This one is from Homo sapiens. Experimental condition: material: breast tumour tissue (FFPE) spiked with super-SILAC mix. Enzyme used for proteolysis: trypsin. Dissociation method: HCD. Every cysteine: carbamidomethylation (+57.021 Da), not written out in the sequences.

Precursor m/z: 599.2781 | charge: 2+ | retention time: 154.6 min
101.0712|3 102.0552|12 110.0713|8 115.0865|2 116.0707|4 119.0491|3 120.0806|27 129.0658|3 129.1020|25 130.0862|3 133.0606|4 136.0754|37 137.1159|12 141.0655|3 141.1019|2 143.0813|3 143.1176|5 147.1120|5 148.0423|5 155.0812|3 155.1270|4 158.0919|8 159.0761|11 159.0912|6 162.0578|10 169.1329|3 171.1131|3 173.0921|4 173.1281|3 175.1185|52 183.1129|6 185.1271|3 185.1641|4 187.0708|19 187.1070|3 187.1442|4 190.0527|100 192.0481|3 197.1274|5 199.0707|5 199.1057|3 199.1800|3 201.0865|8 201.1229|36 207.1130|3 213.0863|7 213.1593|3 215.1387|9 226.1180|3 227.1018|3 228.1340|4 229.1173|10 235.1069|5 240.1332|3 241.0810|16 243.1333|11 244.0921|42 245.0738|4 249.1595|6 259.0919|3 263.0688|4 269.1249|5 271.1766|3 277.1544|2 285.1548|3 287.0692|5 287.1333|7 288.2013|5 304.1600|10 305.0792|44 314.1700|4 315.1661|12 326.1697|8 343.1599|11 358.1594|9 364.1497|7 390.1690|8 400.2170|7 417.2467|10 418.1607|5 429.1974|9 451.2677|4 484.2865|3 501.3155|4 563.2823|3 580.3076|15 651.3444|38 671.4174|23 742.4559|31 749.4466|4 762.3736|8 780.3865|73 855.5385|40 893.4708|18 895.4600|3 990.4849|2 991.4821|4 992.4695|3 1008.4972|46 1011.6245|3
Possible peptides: {"[Acetyl]-M[Oxidation]DIEAYLER": 0.99}
Matched intensity: 59%
From protein: Arylamine N-acetyltransferase 1 (NAT1, P18440)
Taxon: Homo sapiens
Neutral mass: 1196.542 Da
Peaks accounted for: b1 at 190.0527; y6 at 780.3865; y1 at 175.1185; y8 at 1008.4972; b2 at 305.0792; y5 at 651.3444; Y immonium at 136.0754; internal DI-CO at 201.1229; y7 at 893.4708; b2-CH4SO at 241.0810; y4 at 580.3076; E immonium at 102.0552; internal IE at 243.1333; a1 at 162.0578; internal DI at 229.1173; y2 at 304.1600; y3 at 417.2467; internal IE-CO at 215.1387; internal DIEA at 429.1974; internal DIE at 358.1594; y1-NH3 at 158.0919; internal EA at 201.0865; a3 at 390.1690; y6-H2O at 762.3736; y3-NH3 at 400.2170; internal EAY at 364.1497; y2-NH3 at 287.1333; internal YL-CO at 249.1595; b3 at 418.1607; b2-H2O at 287.0692; internal AY at 235.1069; internal EA-CO at 173.0921; internal IEA at 314.1700; y4-NH3 at 563.2823; internal AY-CO at 207.1130; internal YL at 277.1544; y8-H2O at 990.4849